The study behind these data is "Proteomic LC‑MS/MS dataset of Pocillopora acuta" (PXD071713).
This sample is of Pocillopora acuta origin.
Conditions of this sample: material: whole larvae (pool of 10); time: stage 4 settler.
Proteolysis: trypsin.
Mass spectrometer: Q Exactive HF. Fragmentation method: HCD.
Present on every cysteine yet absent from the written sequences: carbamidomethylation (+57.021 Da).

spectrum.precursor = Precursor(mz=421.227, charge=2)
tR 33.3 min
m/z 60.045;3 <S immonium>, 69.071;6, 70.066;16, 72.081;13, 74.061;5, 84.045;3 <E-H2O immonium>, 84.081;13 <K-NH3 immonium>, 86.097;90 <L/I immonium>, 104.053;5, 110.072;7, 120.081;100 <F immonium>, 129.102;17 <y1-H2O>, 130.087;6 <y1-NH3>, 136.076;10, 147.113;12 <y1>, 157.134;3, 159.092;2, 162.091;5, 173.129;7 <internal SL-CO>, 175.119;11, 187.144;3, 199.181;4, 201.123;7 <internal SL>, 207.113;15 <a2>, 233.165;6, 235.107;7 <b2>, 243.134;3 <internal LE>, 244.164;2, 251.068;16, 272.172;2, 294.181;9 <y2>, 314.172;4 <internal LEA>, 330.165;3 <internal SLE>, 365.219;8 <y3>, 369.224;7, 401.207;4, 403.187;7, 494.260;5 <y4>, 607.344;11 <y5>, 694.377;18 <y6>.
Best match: FSLEAFK
Match probability: 0.99
Competing matches: none
Chemical formula: C41H60N8O11; Calculated mass: 840.4382 Da; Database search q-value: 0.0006; Precursor neutral mass: 840.439 Da; Order not shown by the fragments: none